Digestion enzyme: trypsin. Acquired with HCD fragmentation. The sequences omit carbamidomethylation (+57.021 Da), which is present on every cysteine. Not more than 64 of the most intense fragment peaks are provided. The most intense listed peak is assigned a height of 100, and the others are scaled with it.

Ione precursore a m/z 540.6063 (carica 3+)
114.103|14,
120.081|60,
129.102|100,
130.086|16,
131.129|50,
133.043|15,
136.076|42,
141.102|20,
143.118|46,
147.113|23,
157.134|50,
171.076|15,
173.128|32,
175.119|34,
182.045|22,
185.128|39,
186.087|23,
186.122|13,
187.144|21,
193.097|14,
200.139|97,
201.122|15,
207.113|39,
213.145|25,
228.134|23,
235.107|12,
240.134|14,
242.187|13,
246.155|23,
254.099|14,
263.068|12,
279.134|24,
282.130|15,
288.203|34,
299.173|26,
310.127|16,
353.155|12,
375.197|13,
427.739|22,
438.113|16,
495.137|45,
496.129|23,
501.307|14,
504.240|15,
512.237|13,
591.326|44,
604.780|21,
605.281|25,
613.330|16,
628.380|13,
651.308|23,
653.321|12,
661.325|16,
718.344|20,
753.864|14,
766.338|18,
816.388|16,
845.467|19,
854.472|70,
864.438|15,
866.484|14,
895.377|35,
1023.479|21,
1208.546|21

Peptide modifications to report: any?
None to report.

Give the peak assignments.
175.12  y1
246.16  y2
375.20  y3
504.24  y4
651.31  y5
766.34  y6
895.38  y7
1023.48  y8
512.24  y8^2
1208.55  y10
604.78  y10^2
661.33  y11^2
718.34  y12^2
753.86  y13^2
185.13  b2
299.17  b3
854.47  b8
427.74  b8^2
157.13  a2
120.08  imm F
605.28  y10^2 iso1

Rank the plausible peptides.
LANIGQKEDFEEAR
Match confidence: 0.99